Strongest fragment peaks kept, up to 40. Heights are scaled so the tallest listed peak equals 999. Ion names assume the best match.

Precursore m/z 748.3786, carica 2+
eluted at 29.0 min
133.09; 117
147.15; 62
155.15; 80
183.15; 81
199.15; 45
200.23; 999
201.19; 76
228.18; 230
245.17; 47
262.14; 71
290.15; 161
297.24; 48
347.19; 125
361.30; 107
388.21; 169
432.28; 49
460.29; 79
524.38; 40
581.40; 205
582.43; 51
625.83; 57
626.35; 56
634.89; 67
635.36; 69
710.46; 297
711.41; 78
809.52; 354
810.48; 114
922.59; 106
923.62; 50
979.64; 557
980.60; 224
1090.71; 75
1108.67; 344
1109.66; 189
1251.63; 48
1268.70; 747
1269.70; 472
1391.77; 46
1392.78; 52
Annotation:
| m/z | ion |
|---|---|
| 147.15 | y1 |
| 200.23 | a2 |
| 228.18 | b2 |
| 361.30 | y3 |
| 388.21 | b3 |
| 524.38 | y4 |
| 581.40 | y5 |
| 582.43 | y5 M+1 |
| 634.89 | y11^2 |
| 710.46 | y6 |
| 711.41 | y6 M+1 |
| 809.52 | y7 |
| 810.48 | y7 M+1 |
| 922.59 | y8 |
| 923.62 | y8 M+1 |
| 979.64 | y9 |
| 980.60 | y9 M+1 |
| 1090.71 | y10-H2O |
| 1108.67 | y10 |
| 1109.66 | y10 M+1 |
| 1251.63 | y11-NH3 |
| 1268.70 | y11 |
| 1269.70 | y11 M+1 |
Possible sequences:
  NIC[Carbamidomethyl]EGLVEGYTIK	0.99
Backbone bonds with an ion: 10 of 12 | Protein match: Large ribosomal subunit protein uL6 (rpl6, A9A5H9) | Organism: Nitrosopumilus maritimus | Stretches of unproven order: N1-I2, T11-I12

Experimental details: The biological material was derived from Nitrosopumilus maritimus SCM1. Conditions of this sample: strain: SCM1; material: whole cells; medium: trace metal clean medium with 1 mM ammonia. The peptides come from proteins digested with trypsin. Recorded on Orbitrap Fusion. The fragment scans are low resolution (about ±0.5 m/z).